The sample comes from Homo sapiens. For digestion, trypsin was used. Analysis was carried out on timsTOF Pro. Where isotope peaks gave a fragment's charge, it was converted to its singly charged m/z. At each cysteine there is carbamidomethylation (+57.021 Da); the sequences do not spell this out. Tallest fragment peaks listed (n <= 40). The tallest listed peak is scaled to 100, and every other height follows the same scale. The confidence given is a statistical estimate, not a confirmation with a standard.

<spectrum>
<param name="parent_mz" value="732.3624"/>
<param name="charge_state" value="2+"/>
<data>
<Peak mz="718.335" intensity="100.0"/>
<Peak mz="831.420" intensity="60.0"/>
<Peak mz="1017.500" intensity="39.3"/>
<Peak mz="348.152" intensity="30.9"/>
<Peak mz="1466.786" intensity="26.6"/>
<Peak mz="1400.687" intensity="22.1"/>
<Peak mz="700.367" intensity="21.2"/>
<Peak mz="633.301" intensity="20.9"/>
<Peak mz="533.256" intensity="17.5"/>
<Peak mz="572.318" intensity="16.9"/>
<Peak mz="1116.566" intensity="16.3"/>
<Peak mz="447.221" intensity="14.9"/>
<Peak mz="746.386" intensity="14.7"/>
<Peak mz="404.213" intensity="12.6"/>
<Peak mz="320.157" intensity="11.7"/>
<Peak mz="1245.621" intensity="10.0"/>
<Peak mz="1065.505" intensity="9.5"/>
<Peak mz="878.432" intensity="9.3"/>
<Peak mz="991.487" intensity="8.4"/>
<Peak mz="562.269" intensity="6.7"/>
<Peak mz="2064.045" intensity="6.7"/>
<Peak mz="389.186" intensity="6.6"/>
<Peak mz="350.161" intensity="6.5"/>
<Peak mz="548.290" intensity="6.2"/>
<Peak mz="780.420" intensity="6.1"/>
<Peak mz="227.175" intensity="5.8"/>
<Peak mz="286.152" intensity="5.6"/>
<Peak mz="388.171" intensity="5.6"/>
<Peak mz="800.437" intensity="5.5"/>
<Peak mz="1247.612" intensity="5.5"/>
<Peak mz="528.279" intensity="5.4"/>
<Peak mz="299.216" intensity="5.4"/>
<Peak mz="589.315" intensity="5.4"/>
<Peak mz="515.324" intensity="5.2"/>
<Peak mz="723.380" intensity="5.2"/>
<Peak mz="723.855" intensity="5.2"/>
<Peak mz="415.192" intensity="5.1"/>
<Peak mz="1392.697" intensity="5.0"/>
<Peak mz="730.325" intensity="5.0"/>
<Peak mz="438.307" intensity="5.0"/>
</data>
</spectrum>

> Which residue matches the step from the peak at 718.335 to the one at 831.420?
Taking the difference yields 113.085, in agreement with leucine or isoleucine (L/I), residue mass 113.084.

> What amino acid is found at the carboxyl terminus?
Lysine, symbol K.

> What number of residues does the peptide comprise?
12 residues long.

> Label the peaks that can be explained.
718.335 y6, 831.420 y7, 1017.500 y8, 348.152 b3, 633.301 b5, 533.256 y4, 1116.566 y9, 447.221 b4, 746.386 b6, 404.213 y3, 320.157 a3, 562.269 int. FEVW, 286.152 int. VW, 528.279 int. EVWL

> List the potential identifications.
AFEVWLGQEQEK - near certain

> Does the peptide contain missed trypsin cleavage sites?
Zero missed sites.

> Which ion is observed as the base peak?
The ion observed at m/z 718.335 is y6. It represents the last 6 residues (GQEQEK), charge 1+.

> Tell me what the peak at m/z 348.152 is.
Ion: b3. m/z: 348.152. Corresponds to the first 3 residues (AFE), charge 1+.